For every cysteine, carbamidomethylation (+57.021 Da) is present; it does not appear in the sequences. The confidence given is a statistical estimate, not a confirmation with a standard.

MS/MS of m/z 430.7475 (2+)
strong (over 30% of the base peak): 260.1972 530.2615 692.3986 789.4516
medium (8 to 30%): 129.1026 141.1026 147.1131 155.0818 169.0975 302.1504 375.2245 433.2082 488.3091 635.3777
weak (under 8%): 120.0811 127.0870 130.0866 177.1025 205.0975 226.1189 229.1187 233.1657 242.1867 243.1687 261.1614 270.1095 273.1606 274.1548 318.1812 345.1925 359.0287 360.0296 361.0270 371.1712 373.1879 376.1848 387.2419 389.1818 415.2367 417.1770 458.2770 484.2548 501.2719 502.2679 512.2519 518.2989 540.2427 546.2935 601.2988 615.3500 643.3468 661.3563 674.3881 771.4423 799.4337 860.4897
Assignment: APGFLDLK
Match confidence: very strong, 99%
Runners-up: none
Calculated monoisotopic mass: 859.4804 Da; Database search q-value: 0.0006
Matched peaks: {"147.1131": "y1+ +K", "260.1972": "y2+ +L", "375.2245": "y3+ +D", "488.3091": "y4+ +L", "635.3777": "y5+ +F", "692.3986": "y6+ +G", "789.4516": "y7+ +P", "169.0975": "b2+ +AP", "226.1189": "b3+ +G", "373.1879": "b4+ +F", "601.2988": "b6+ +LD", "129.1026": "y1-H2O+", "130.0866": "y1-NH3+", "242.1867": "y2-H2O+", "243.1687": "y2-NH3+", "674.3881": "y6-H2O+", "771.4423": "y7-H2O+", "141.1026": "a2+", "345.1925": "a4+", "860.4897": "precursor+", "127.0870": "internal-PG-CO", "155.0818": "internal-PG", "177.1025": "internal-GF-CO", "205.0975": "internal-GF", "229.1187": "internal-LD", "233.1657": "internal-FL-CO", "261.1614": "internal-FL", "302.1504": "internal-PGF", "318.1812": "internal-GFL", "376.1848": "internal-FLD", "415.2367": "internal-PGFL", "433.2082": "internal-GFLD", "530.2615": "internal-PGFLD", "643.3468": "internal-PGFLDL", "120.0811": "imm(F)"}

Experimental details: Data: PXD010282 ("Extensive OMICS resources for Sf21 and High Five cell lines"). Species in the dataset: Spodoptera frugiperda and Trichoplusia ni. Proteolytic enzyme: trypsin. Charge deconvolution was applied to those fragments whose charge was readable.